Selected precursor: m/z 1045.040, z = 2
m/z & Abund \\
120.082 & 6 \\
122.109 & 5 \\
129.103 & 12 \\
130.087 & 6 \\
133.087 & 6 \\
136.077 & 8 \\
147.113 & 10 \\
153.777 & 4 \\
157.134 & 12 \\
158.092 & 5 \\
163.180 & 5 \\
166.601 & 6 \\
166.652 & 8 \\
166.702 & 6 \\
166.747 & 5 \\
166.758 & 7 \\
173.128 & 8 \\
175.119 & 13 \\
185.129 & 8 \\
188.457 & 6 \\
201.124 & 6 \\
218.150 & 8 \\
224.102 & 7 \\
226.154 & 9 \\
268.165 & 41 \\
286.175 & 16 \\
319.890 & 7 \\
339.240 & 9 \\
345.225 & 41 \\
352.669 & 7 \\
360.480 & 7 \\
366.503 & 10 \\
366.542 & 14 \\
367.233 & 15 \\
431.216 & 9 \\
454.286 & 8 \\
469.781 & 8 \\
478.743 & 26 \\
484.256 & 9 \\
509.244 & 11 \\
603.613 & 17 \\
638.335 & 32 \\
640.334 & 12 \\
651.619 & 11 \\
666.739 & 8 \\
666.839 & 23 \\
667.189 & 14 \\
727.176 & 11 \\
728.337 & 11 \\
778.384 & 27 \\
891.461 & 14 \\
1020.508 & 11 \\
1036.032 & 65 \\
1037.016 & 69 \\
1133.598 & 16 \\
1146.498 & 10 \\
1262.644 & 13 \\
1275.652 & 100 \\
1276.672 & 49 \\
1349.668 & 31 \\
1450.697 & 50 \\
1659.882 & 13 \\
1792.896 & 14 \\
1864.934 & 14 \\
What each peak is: immonium F at 120.082, y1-NH3 at 158.092, y1 at 175.119, b2 at 226.154, y3 at 345.225, internal-ITSQ[Deamidated] at 431.216, b9 2+ at 478.743, b5-NH3 at 509.244, y7 at 778.384, y8 at 891.461, y9 at 1020.508, prec-H2O 2+ at 1036.032, y10 at 1133.598, y11 at 1262.644, y12 at 1349.668, y13 at 1450.697, y16 at 1792.896
Peptide call: KPANDITSQ[Deamidated]LEINFGDLGR [0.99]
Elemental formula: C90H145N25O32
Calculated mass: 2088.0487 Da
Explained intensity: 34%
Bonds covered: 11 of 18
Source protein: SERPINE1 mRNA-binding protein 1 (SERBP1, Q8NC51)
Neutral mass: 2088.065 Da
Stretches of unproven order: K1-P2, N4-I6, N13-D16, L17-G18

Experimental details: Sampled organism(s): Homo sapiens. Conditions of this sample: run type: fraction series; strain: HEK293; material: cells; dose: 25 µg peptide; fraction: 02. The peptides result from digestion with trypsin. Peptide fragmentation: HCD.